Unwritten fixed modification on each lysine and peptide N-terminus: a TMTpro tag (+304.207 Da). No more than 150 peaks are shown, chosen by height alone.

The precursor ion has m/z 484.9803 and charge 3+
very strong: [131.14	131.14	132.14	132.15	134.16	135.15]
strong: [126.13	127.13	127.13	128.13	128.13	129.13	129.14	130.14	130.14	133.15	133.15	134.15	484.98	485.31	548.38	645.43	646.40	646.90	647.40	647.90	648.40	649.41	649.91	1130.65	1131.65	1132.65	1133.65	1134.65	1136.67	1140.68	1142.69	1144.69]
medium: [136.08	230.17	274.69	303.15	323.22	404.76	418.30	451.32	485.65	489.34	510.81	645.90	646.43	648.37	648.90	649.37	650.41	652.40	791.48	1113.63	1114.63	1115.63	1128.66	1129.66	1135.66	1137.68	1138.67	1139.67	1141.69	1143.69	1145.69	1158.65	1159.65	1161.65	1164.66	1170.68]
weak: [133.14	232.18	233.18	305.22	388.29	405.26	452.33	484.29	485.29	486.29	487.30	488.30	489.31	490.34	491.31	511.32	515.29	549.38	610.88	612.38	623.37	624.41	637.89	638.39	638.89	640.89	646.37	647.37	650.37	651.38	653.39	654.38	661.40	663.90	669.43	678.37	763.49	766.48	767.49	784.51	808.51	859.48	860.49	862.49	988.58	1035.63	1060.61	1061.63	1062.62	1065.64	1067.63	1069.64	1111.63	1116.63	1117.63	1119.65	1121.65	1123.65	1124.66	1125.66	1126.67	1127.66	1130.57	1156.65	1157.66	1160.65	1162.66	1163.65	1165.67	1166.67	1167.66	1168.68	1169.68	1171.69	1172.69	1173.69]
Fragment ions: 131.14 = tag reporter | 132.14 = tag reporter | 134.16 = tag reporter | 131.14 = tag reporter | 135.15 = tag reporter | 132.15 = tag reporter | 134.15 = tag reporter | 129.14 = tag reporter | 128.13 = tag reporter | 130.14 = tag reporter | 128.13 = tag reporter | 127.13 = tag reporter | 133.15 = tag reporter | 133.15 = tag reporter | 126.13 = tag reporter | 129.13 = tag reporter | 127.13 = tag reporter | 130.14 = tag reporter | 484.98 = precursor+++ | 485.31 = precursor+++ isotope | 645.43 = y3 | 548.38 = y2 | 489.34 = b2 | 451.32 = y1 | 418.30 = b1 | 136.08 = immonium Y | 791.48 = b4-NH3 | 323.22 = y3++ | 404.76 = b4++ | 485.65 = precursor+++ 2nd isotope | 274.69 = y2++ | 652.40 = b3 | 549.38 = y2 isotope | 305.22 = tag ion | 405.26 = b4++ isotope | 490.34 = b2 isotope | 1035.63 = y6 | 784.51 = y4-NH3 | 624.41 = a3 | 808.51 = b4 | 133.14 = tag reporter | 452.33 = y1 isotope
Best hit: LAYRPPK
P(correct): 99%
Chemical formula: C56[13C]14H115N13[15N]4O15 | Calculated monoisotopic mass: 1451.9110 Da | Precursor error: +5.6 ppm | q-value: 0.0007 | Organism: Mus musculus | Neutral mass: 1451.919 Da

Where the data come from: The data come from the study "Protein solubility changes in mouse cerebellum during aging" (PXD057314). The sample is from Mus musculus. Experimental condition: run type: fraction series; material: cerebellum; fraction: 30. Cleavage enzyme: trypsin. Fragmentation by HCD; spectra measured on Orbitrap Exploris 480.